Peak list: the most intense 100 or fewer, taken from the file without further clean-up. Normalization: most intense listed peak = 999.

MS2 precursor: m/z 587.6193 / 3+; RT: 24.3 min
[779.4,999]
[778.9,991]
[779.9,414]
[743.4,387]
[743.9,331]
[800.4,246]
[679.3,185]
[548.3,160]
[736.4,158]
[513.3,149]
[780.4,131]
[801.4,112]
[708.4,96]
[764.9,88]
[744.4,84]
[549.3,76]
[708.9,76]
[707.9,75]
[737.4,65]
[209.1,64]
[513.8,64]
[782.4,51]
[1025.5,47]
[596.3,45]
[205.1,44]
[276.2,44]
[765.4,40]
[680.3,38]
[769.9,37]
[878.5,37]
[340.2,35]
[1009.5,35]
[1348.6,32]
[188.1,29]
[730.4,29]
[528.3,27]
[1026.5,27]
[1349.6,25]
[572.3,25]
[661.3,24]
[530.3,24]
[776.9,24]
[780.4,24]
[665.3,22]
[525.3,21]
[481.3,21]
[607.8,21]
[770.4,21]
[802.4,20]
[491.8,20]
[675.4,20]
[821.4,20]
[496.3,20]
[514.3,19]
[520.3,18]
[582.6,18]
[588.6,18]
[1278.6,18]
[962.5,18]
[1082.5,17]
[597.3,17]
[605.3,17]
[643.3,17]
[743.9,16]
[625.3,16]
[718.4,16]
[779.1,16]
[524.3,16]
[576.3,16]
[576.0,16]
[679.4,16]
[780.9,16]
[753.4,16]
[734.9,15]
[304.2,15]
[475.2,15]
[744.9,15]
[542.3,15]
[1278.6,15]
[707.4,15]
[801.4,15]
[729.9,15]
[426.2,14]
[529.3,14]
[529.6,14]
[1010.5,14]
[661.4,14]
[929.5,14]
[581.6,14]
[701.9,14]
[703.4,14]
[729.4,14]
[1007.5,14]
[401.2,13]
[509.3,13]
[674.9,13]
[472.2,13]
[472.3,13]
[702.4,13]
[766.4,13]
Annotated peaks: 778.9 [b15++], 743.4 [b14++], 800.4 [y7], 679.3 [b6], 548.3 [b5], 736.4 [b7], 513.3 [y9++], 801.4 [y7 isotope], 549.3 [b5 isotope], 707.9 [b13++], 737.4 [b7 isotope], 209.1 [b2], 782.4 [y7-H2O], 1025.5 [y9], 205.1 [y1], 276.2 [y2], 769.9 [b15-H2O++], 340.2 [b6++], 1026.5 [y9 isotope], 661.3 [b6-H2O], 776.9 [y14++], 481.3 [b9++]
Likeliest peptide: HAPLEMGPQPRAEAAW 99%
Modifications: none | Molecular formula: C78H117N23O22S | Calculated monoisotopic mass: 1759.8464 Da | Explained intensity: 46% | Cleavages seen: 8 of 15 | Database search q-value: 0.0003 | From protein: S-arrestin (SAG, P10523) | Organism: Homo sapiens | Specificity: one end was not made by the enzyme | Order not shown by the fragments: H1-A2, P3-E5, P8-Q9, P10-E13

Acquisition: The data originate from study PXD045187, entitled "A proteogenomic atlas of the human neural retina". Organism(s): Homo sapiens. Sample details: material: neural retina; clinical group: healthy (no visual impairment). The digesting enzyme was chymotrypsin. The peptides were measured on timsTOF Pro 2. Low-resolution MS/MS; allow 0.5 m/z on fragment masses.